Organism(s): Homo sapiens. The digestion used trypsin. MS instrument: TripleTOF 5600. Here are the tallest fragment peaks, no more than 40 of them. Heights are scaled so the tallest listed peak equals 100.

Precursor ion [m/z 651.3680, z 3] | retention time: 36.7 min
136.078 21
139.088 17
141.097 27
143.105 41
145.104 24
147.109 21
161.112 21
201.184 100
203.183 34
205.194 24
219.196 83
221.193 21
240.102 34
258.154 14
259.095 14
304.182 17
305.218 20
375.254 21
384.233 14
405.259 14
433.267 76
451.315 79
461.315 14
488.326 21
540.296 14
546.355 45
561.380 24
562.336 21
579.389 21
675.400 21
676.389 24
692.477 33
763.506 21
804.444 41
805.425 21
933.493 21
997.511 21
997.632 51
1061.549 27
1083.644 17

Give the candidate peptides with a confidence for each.
[+304.2054]-QLEEEQQALQK[+304.2054], secure, 99%

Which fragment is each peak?
433.267 -> b1, 451.315 -> y1, 546.355 -> b2, 675.400 -> b3, 763.506 -> y4, 804.444 -> b4, 933.493 -> b5, 1061.549 -> b6

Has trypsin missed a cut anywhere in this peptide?
No missed cleavages.